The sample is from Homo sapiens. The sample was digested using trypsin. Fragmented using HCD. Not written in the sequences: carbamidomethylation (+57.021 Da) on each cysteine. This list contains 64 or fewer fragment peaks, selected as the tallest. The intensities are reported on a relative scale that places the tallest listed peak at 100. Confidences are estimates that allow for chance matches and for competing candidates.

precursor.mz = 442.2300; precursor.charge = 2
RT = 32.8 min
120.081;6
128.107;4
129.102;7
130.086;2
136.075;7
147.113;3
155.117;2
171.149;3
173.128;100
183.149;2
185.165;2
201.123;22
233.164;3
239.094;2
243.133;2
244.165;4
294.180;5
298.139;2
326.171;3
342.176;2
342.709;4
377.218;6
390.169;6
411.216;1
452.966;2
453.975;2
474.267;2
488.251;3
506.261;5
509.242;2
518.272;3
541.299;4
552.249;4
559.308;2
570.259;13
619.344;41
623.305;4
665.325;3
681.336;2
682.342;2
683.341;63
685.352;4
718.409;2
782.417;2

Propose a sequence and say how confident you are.
TVIEM[+15.9949]FK [0.90]

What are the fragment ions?
120.08 is immonium F, 129.10 is y1-H2O, 130.09 is y1-NH3, 147.11 is y1, 173.13 is a2, 201.12 is b2, 243.13 is internal IE, 294.18 is y2, 342.18 is y5²⁺, 377.22 is y3-CH4SO, 390.17 is internal IEM[+15.9949], 506.26 is y4-CH4SO, 552.25 is y4-H2O, 570.26 is y4, 619.34 is y5-CH4SO, 665.33 is y5-H2O, 683.34 is y5, 718.41 is y6-CH4SO, 782.42 is y6

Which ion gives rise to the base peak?
Ion: a2. m/z: 173.128. Corresponds to the first 2 residues (TV), charge 1+, minus CO.